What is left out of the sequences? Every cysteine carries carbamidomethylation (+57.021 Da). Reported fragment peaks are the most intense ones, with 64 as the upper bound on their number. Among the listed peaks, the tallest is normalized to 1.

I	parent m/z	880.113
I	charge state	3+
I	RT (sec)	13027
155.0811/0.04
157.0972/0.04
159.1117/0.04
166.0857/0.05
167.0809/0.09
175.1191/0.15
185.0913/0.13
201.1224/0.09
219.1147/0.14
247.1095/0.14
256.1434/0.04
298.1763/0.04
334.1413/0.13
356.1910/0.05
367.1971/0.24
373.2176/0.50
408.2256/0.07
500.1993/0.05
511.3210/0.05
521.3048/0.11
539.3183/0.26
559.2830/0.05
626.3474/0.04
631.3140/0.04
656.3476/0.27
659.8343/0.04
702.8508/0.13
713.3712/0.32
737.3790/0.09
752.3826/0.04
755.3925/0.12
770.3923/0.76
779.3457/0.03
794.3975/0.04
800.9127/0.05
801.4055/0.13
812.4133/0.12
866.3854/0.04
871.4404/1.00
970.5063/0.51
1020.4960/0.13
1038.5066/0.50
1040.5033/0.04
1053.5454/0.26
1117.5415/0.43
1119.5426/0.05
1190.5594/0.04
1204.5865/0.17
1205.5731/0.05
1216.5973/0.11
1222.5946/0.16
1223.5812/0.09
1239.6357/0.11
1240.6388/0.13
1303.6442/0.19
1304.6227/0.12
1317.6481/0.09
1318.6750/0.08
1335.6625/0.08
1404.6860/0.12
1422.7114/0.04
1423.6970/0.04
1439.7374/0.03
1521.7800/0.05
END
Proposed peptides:
  LTGPGLSEGPEPSISVM[Oxidation]VTGGPWPTR [0.99]
Modified residues: oxidation on M17; Chemical formula: C116H184N30O38S; Intensity explained: 83%; Bonds covered: 17 of 25; Species: Homo sapiens; Observed mass: 2637.317 Da
Peak annotations: y1 (175.1191), y3 (373.2176), y5 (656.3476), y6 (713.3712), y7 (770.3923), y8 (871.4404), y9 (970.5063), y10 (1117.5415), y10 2+ (559.2830), y11 (1216.5973), y12 (1303.6442), y14 2+ (752.3826), y15 2+ (800.9127), b6 (539.3183), b7 (626.3474), b8 (755.3925), b9 (812.4133), b11 (1038.5066), b13 (1222.5946), b14 (1335.6625), b15 (1422.7114), b16 (1521.7800), y3-NH3 (356.1910), y10-CH4SO (1053.5454), b5-H2O (408.2256), b6-H2O (521.3048), b8-H2O (737.3790), b9-H2O (794.3975), b11-H2O (1020.4960), b13-H2O (1204.5865), b15-H2O (1404.6860), a6 (511.3210), GP internal (155.0811), PS-CO internal (157.0972), PS-H2O internal (167.0809), PS internal (185.0913), LS internal (201.1224), VM[Oxidation]-CO internal (219.1147), VM[Oxidation] internal (247.1095), PSI internal (298.1763), SVM[Oxidation] internal (334.1413), PSISVM[Oxidation] internal (631.3140)

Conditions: Sample: Homo sapiens. Recorded for this sample: fraction: 10. Cleavage enzyme: trypsin. Spectra were acquired by HCD fragmentation.